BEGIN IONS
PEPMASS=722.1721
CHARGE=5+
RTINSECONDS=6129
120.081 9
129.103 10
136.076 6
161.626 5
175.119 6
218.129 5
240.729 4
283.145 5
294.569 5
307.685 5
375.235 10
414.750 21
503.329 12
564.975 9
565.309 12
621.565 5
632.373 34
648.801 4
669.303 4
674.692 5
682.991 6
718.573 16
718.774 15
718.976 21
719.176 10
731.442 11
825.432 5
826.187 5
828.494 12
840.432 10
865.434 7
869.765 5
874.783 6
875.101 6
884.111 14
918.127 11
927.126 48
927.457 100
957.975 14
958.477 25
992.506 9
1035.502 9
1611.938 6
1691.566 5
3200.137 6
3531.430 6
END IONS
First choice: FYTSITRARFEELNADLFRSTMEPVEKSLR, probability 0.90
Error: -1.6 ppm
Explained intensity: 78%
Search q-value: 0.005
Measured neutral mass: 3605.824 Da
Peptide ends: one end was not made by the enzyme
Fragment annotation:
F immonium	120.081
Y immonium	136.076
y(1)	175.119
a(2)	283.145
y(5)-H2O 2+	307.685
y(3)	375.235
y(7) 2+	414.750
y(4)	503.329
y(14) 3+	564.975
y(14) 3+ M+1	565.309
y(5)	632.373
precursor-H2O 5+	718.573
precursor-NH3 5+	718.774
precursor-NH3 5+ M+1	718.976
precursor-NH3 5+ M+2	719.176
y(6)	731.442
y(7)	828.494
b(21) 3+	840.432
b(22) 3+	884.111
b(23) 3+	927.126
b(23) 3+ M+1	927.457
b(16) 2+	957.975
b(16) 2+ M+1	958.477
b(25) 3+	992.506
b(26) 3+	1035.502

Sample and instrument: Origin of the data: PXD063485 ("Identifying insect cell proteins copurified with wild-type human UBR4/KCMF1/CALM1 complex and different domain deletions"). Species of origin: Trichoplusia ni. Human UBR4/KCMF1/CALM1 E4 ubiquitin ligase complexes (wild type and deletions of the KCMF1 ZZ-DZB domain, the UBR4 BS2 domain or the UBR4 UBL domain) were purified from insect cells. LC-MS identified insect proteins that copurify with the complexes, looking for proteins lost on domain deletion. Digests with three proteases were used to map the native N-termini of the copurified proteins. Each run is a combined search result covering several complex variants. Conditions of this sample: strain: High Five cells; material: purified recombinant human UBR4/KCMF1/CALM1 complex with copurified insect proteins; extract: HisTrap affinity and size-exclusion purification. Proteolysis: Asp-N. Fragment spectra were generated by HCD and measured on Orbitrap Exploris 480.